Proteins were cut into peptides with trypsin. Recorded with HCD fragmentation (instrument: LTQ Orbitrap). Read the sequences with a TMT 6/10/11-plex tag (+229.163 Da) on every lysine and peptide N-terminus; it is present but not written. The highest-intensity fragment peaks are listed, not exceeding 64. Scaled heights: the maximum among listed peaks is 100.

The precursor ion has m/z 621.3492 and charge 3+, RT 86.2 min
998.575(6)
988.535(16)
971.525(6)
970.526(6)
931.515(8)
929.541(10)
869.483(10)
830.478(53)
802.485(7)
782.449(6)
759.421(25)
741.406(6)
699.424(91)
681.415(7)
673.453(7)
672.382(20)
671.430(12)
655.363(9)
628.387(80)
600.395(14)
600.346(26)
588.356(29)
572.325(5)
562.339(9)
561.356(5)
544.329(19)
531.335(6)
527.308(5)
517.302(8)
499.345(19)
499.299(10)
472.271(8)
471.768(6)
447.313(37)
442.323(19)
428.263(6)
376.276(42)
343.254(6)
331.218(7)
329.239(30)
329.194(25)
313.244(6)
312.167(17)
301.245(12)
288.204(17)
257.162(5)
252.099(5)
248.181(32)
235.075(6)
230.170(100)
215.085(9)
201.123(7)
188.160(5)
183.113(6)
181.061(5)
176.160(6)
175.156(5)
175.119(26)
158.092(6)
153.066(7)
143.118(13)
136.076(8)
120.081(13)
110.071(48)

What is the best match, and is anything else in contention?
TLSGLEVSM(ox)VTAVPGR
Confidence: 0.99

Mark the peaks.
158.092	y_1-NH3
175.119	y_1
230.170	cleaved tag
312.167	y_3-NH3
329.194	y_3
331.218	b_1
428.263	y_4
499.299	y_5
531.335	b_3
588.356	b_4
600.346	y_6
782.449	y_8-CH4SO
802.485	a_6
830.478	b_6
869.483	y_9-CH4SO
931.515	precursor^2+
998.575	b_8-H2O

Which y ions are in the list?
y1, y3, y4, y5 and y6.

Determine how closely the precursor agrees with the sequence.
Against the calculated m/z of 621.3467, the error is +4.1 ppm.